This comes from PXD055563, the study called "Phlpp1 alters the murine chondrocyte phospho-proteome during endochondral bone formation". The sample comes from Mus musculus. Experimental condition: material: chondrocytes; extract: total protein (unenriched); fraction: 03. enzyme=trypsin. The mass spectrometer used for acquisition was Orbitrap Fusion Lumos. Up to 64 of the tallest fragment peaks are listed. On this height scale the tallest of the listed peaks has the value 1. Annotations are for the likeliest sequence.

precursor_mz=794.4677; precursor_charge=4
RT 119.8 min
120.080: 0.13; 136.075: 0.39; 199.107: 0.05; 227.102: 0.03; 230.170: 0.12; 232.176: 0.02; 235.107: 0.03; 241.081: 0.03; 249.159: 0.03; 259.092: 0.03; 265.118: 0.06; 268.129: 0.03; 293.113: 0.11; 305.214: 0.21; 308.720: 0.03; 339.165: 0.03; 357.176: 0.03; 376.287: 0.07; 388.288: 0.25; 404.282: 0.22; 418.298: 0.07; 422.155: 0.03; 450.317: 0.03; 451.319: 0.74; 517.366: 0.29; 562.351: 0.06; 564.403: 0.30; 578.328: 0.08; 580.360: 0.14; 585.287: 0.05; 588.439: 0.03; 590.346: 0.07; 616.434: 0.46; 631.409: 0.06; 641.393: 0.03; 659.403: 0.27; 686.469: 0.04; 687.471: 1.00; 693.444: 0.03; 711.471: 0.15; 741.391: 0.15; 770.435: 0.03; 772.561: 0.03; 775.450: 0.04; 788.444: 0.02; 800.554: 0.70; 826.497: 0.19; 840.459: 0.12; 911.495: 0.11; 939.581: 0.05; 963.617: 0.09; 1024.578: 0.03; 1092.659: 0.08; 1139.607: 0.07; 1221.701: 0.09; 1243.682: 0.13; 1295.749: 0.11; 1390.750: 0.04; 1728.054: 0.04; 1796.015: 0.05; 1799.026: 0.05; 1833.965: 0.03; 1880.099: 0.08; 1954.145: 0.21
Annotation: imm. F = 120.080; imm. Y = 136.075; int PT = 199.107; int EP = 227.102; int EE-H2O = 241.081; int EE = 259.092; int YE-CO = 265.118; int YE = 293.113; tag ion = 305.214; int PTSA = 357.176; a1 = 376.287; b1 = 404.282; int YEE = 422.155; y1 = 451.319; b2 = 517.366; int EK(tmtpro) = 562.351; y2 = 564.403; int PTSALD = 585.287; a3 = 588.439; b3 = 616.434; int K(tmtpro)PT = 631.409; int PEK(tmtpro)-H2O = 641.393; int PEK(tmtpro) = 659.403; b4 = 687.471; y3 = 711.471; a5 = 772.561; int EPEK(tmtpro) = 788.444; b5 = 800.554; y4 = 826.497; y5 = 939.581; b6 = 963.617; b7 = 1092.659; b8 = 1221.701; y9 = 1295.749; y10 = 1728.054; b11 = 1880.099; y12 = 1954.145
Best hit: (tmtpro)-VLVALYEEPEK(tmtpro)PTSALDFLK(tmtpro)
Certainty: confident, 99%
Runners-up: none
Modifications: a TMTpro tag on the N-terminus, a TMTpro tag on K11 and a TMTpro tag on K20 | Molecular formula: C130[13C]21H243N25[15N]6O41 | Theoretical neutral mass: 3173.8409 Da | Backbone bonds with an ion: 15 of 19 | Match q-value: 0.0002 | Protein match: c-Myc-binding protein (Mycbp, Q9EQS3) | Protein positions: 30-49 | Taxon: Mus musculus | Measured neutral mass: 3173.842 Da | Order taken from the database: P9-E10, P12-A15